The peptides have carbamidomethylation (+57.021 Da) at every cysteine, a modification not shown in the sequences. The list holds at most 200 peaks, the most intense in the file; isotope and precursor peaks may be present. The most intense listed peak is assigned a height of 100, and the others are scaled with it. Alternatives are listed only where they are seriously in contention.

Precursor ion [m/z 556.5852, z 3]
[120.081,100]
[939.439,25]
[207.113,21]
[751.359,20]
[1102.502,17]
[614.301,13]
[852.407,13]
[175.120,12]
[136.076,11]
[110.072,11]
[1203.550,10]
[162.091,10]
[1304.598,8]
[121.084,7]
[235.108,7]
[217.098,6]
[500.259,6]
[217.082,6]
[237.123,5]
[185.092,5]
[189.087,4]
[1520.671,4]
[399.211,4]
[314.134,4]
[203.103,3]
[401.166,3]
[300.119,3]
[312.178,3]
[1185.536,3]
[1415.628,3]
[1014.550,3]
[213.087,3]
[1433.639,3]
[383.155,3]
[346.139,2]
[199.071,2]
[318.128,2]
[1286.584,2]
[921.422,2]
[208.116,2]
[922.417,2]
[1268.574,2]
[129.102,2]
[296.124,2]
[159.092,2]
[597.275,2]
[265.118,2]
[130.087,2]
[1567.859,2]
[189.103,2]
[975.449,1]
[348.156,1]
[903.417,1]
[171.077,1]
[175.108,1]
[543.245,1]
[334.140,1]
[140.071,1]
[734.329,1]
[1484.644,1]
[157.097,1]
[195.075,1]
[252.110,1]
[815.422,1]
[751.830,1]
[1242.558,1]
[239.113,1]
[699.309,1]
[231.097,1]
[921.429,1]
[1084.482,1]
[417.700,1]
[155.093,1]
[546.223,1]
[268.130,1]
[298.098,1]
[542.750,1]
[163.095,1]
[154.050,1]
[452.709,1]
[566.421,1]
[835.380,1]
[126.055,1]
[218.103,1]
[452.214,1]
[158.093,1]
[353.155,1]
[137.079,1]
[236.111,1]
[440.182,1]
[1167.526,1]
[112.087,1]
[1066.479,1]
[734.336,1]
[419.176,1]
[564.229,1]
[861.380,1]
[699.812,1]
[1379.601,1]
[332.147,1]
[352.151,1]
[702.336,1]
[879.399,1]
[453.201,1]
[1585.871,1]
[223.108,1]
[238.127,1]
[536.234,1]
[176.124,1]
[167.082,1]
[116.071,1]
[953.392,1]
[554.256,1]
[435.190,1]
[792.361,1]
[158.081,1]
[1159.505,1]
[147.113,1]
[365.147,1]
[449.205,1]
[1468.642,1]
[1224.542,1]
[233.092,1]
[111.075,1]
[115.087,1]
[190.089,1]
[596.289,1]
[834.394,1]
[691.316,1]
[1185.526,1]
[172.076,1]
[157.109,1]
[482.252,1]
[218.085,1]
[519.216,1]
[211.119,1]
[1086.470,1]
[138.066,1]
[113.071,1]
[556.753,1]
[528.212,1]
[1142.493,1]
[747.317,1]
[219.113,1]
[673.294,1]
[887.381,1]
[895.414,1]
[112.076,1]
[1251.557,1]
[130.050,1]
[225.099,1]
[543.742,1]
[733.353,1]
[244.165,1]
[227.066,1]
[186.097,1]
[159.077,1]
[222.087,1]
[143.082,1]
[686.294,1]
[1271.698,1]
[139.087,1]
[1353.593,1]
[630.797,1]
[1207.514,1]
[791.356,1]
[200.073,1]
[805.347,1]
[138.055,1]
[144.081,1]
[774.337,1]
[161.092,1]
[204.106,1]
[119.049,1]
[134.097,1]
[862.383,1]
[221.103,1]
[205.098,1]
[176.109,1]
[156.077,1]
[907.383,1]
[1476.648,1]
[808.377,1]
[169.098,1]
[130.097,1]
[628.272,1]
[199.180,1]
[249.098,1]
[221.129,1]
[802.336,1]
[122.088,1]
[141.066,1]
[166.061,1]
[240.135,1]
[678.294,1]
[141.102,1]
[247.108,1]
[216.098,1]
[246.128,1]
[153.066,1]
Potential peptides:
1) FSETTYSTHNTSHR, 99%
Formula: C70H102N22O26; Error: +0.1 ppm; Intensity explained: 81%; Bond coverage: 13 of 13; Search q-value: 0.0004; Measured neutral mass: 1666.734 Da; Order not fixed by the main ion series: none
Fragment assignments: y(1) = 175.120, y(2) = 312.178, y(3) = 399.211, y(4) = 500.259, y(5) = 614.301, y(6) = 751.359, y(7) = 852.407, y(8) = 939.439, y(9) = 1102.502, y(10) = 1203.550, y(11) = 1304.598, y(12) = 1433.639, y(13) = 1520.671, b(2) = 235.108, b(13)^2 = 747.317, y(1)-18 = 157.109, y(1)-17 = 158.093, y(4)-18 = 482.252, y(5)-18 = 596.289, y(5)-17 = 597.275, y(6)-18 = 733.353, y(6)-17 = 734.329, y(7)-18 = 834.394, y(7)-17 = 835.380, y(7)-18^2 = 417.700, y(8)-18 = 921.429, y(9)-18 = 1084.482, y(9)-18^2 = 542.750, y(9)-17^2 = 543.245, y(10)-18 = 1185.536, y(11)-18 = 1286.584, y(12)-18 = 1415.628, y(13)-18^2 = 751.830, b(2)-18 = 217.098, b(3)-18 = 346.139, a(2) = 207.113, ST-28 internal = 161.092, ST-18 internal = 171.077, TT-28 internal = 175.108, TT-18 internal = 185.092, ST internal = 189.087, SE-18 internal = 199.071, TT internal = 203.103, TH-28 internal = 211.119, ET-18 internal = 213.087, NT internal = 216.098, SE internal = 217.082, TH-18 internal = 221.103, SH internal = 225.099, ET internal = 231.097, TY-28 internal = 237.123, TH internal = 239.113, TY-18 internal = 247.108, HN internal = 252.110, TY internal = 265.118, SET-18 internal = 300.119, ETT-18 internal = 314.134, SET internal = 318.128, ETT internal = 332.147, TYS-18 internal = 334.140, TYS internal = 352.151, THN internal = 353.155, SETT internal = 419.176, TTYS internal = 453.201, immonium H = 110.072, immonium R-17 = 112.087, immonium F = 120.081, immonium Y = 136.076, immonium H isotope = 111.075, immonium F isotope = 121.084, immonium F 2nd isotope = 122.088, immonium Y isotope = 137.079, TT-28 internal isotope = 176.109, y(1) isotope = 176.124, TT-18 internal isotope = 186.097, ST internal isotope = 190.089, SE-18 internal isotope = 200.073, TT internal isotope = 204.106, a(2) isotope = 208.116, SE internal isotope = 218.085, b(2)-18 isotope = 218.103, b(2) isotope = 236.111, TY-28 internal isotope = 238.127, y(9)-17^2 isotope = 543.742

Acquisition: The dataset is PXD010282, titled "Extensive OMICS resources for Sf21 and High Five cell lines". The study covers Spodoptera frugiperda and Trichoplusia ni. The sample: strain: Sf21; material: cells; extract: tryptic peptides, high pH reversed-phase prefractionated; method: MaxQuant Andromeda peak list, HCD FTMS. Protein digestion was performed with trypsin. Note that fragments of known charge are reported as if singly charged.